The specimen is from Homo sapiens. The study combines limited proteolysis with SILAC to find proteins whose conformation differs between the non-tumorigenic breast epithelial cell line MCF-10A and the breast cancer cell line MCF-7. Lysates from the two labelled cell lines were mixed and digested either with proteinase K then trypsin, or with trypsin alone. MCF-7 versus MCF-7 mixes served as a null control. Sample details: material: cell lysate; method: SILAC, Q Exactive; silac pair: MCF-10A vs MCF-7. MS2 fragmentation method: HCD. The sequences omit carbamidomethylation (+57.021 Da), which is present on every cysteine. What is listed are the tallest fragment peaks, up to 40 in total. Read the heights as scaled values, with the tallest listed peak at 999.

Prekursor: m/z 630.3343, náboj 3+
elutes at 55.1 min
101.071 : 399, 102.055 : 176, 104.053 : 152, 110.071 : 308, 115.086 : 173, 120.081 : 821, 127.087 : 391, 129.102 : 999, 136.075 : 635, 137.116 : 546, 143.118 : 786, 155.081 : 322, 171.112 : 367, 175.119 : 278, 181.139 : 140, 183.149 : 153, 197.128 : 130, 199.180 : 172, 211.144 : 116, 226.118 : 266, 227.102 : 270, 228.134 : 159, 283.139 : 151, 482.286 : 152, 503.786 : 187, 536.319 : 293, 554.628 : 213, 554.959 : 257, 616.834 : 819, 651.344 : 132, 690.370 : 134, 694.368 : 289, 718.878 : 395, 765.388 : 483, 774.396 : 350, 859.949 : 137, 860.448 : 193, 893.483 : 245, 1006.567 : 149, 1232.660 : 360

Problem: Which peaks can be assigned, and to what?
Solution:
175.12,y1
536.32,y4
651.34,y5
765.39,y6
893.48,y7
1006.57,y8
503.79,y8^2
1232.66,y10
616.83,y10^2
690.37,y11^2
718.88,y12^2
554.63,y14^3
859.95,y15^2
171.11,b2
228.13,b3
774.40,y13-17^2
143.12,a2
127.09,internal-GP-28
155.08,internal-GP
226.12,internal-PQ
227.10,internal-PE
283.14,internal-GPQ
101.07,imm Q
102.06,imm E
120.08,imm F
554.96,y14^3+i
860.45,y15^2+i

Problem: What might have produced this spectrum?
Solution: GLGPQGFPELKNDTFLR, firm